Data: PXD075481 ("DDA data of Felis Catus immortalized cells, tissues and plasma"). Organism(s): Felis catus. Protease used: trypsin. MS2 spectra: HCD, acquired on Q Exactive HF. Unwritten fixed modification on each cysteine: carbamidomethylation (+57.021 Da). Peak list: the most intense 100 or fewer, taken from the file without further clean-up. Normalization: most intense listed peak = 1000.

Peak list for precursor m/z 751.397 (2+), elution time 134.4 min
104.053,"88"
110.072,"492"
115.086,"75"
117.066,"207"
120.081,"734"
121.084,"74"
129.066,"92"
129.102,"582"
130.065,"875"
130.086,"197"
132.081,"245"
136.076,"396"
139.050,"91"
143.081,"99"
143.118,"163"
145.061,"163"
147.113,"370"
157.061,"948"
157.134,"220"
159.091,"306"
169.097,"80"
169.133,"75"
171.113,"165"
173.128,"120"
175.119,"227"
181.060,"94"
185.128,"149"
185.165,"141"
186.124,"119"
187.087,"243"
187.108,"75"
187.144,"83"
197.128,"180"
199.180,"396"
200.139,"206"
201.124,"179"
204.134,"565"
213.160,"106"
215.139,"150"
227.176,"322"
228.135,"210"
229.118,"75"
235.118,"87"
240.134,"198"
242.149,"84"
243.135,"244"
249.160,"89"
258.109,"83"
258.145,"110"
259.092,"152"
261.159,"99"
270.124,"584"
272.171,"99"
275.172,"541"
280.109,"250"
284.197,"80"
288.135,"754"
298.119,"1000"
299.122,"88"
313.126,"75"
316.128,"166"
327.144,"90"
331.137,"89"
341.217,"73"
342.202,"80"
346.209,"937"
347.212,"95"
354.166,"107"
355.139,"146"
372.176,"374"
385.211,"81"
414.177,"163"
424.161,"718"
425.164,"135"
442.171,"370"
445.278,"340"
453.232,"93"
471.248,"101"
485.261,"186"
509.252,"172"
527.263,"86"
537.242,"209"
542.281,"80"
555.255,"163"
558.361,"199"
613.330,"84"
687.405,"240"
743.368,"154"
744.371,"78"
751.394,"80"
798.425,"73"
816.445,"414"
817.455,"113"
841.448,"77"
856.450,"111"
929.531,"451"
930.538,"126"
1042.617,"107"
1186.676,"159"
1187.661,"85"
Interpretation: EWGSLLEELVAAGK
Estimated probability: 99%
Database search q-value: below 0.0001
Precursor neutral mass: 1500.779 Da
Order not shown by the fragments: E1-W2, G3-S4
Interpreted peaks: 298.12 is b(2)-H2O | 346.21 is y(4) | 288.14 is a(2) | 129.10 is y(1)-H2O | 204.13 is y(2) | 275.17 is y(3) | 929.53 is y(9) | 816.45 is y(8) | 372.18 is internal LEE | 442.17 is b(4)-H2O | 147.11 is y(1) | 445.28 is y(5) | 159.09 is Imm-W | 687.41 is y(7) | 558.36 is y(6) | 130.09 is y(1)-NH3 | 485.26 is internal LLEE | 316.13 is b(2) | 555.26 is b(5)-H2O | 1186.68 is y(12) | 355.14 is b(3)-H2O | 930.54 is y(9) isotope | 186.12 is y(2)-H2O | 817.46 is y(8) isotope | 258.15 is y(3)-NH3 | 354.17 is internal LEE-H2O | 1042.62 is y(10) | 471.25 is internal EELV | 347.21 is y(4) isotope | 299.12 is b(2)-H2O isotope | 242.15 is internal VAA | 284.20 is internal LVA | 751.39 is prec 2+ | 342.20 is internal ELV | 187.11 is y(2)-NH3